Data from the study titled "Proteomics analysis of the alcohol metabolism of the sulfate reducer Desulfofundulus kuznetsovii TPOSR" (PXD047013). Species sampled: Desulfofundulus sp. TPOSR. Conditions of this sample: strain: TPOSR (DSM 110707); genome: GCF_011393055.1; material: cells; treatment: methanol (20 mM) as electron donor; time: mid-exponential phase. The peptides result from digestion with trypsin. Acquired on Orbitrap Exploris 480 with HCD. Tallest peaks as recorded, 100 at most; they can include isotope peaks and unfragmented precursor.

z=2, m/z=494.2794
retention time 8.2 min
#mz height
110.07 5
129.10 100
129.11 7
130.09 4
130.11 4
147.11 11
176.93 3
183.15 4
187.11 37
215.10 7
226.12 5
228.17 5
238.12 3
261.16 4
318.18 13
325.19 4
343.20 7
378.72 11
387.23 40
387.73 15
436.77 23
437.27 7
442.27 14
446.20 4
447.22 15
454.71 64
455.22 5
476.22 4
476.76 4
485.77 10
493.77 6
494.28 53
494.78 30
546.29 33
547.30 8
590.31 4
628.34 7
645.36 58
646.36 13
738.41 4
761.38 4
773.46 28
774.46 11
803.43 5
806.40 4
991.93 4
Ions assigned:
- y1 +K, 147.11
- y2 +N, 261.16
- y3 +G, 318.18
- y4 +E, 447.22
- y5 +V, 546.29
- y6 +V, 645.36
- y7 +K, 773.46
- y7++, 387.23
- y8++ +V, 436.77
- b2 +DV, 215.10
- b3 +K, 343.20
- b4 +V, 442.27
- y1-H2O, 129.10
- y1-NH3, 130.09
- y6-NH3, 628.34
- y7-NH3++, 378.72
- b3-H2O, 325.19
- a2, 187.11
- precursor-NH3++, 485.77
- precursor++, 494.28
- int(VK), 228.17
- y1-H2O isotope, 130.11
- y7++ isotope, 387.73
- y8++ isotope, 437.27
- precursor++ isotope, 494.78
- y5 isotope, 547.30
- y6 isotope, 646.36
- y7 isotope, 774.46
Leading candidate: DVKVVEGNK (secure, 99%)
PTMs: none
Formula: C42H74N12O15
Calculated mass: 986.5397 Da
Mass error: +4.6 ppm
Explained intensity: 81%
Stretches of unproven order: none